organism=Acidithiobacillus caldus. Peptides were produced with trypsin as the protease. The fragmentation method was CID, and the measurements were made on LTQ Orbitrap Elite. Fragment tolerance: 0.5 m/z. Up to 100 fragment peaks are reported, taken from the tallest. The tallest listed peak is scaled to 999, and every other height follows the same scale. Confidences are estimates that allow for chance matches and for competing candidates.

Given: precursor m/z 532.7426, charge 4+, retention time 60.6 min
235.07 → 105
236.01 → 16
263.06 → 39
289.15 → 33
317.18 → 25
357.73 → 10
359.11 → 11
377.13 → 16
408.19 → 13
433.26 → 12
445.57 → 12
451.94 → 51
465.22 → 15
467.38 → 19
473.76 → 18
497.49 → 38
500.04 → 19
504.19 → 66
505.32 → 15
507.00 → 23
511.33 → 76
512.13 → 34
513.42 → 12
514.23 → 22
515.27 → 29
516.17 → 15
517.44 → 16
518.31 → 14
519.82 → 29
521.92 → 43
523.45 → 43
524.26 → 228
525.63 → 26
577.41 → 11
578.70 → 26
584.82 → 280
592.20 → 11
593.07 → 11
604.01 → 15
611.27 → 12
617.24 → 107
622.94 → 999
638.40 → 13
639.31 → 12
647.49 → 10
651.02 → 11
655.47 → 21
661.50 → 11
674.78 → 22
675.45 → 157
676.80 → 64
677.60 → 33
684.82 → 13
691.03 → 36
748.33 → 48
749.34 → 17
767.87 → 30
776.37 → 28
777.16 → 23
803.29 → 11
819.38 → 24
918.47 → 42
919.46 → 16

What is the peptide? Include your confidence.
- DFNFDHPAFAHDHPFASR - confident, 99%

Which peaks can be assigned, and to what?
289.15: y(5)++
676.80: y(12)++
584.82: y(15)+++
263.06: b(2)
524.26: b(4)
235.07: a(2)
622.94: y(16)+++ or b(16)+++

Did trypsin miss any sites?
There are none.